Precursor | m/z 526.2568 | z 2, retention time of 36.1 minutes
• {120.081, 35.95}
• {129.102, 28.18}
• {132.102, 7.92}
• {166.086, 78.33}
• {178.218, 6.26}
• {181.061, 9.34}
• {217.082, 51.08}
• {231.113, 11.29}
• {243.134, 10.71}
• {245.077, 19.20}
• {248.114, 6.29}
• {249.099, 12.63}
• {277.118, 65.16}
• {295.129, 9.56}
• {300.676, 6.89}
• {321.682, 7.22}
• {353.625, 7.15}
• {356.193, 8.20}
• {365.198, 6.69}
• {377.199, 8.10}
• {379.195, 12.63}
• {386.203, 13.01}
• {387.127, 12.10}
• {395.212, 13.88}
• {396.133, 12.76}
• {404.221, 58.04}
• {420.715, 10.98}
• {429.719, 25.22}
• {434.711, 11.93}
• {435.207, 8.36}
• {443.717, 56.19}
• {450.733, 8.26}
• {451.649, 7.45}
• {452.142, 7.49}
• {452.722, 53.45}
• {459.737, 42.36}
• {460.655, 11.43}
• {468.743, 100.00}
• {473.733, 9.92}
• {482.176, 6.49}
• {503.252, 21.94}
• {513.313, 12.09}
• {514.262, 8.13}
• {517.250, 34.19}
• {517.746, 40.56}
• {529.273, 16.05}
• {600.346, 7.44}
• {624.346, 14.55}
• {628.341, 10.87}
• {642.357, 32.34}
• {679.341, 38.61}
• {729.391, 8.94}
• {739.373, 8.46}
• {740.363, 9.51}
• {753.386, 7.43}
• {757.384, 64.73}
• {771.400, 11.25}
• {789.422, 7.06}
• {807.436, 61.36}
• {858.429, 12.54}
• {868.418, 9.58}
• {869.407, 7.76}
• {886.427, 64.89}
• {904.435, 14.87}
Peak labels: 166.086 -> y1 +F, 295.129 -> y2 +E, 679.341 -> y5 +RVE, 807.436 -> y6 +K, 404.221 -> y6++, 468.743 -> y7++ +E, 245.077 -> b2 +DE, 529.273 -> b4 +KR, 628.341 -> b5 +V, 757.384 -> b6 +E, 379.195 -> b6++, 886.427 -> b7 +E, 443.717 -> b7++, 277.118 -> y2-H2O, 789.422 -> y6-H2O, 395.212 -> y6-H2O++, 459.737 -> y7-H2O++, 739.373 -> b6-H2O, 740.363 -> b6-NH3, 868.418 -> b7-H2O, 869.407 -> b7-NH3, 434.711 -> b7-H2O++, 435.207 -> b7-NH3++, 217.082 -> a2, 600.346 -> a5, 729.391 -> a6, 858.429 -> a7, 517.250 -> precursor-H2O++, 517.746 -> precursor-NH3++, 513.313 -> EKRV internal, 514.262 -> RVEE internal, 120.081 -> immonium F
Best match: DEKRVEEF (prob. 0.99)
PTMs: none
Molecular formula: C45H70N12O17
Intensity explained: 70%
Cleavages seen: 7 of 7
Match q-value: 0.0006
Species: Homo sapiens
Neutral mass: 1050.499 Da
Stretches of unproven order: none

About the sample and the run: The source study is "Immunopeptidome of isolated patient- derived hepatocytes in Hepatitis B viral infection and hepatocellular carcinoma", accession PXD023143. The biological material was derived from Homo sapiens. Which protease was used? None; the peptides were measured undigested. Instrument: Orbitrap Fusion Lumos; fragmentation: HCD.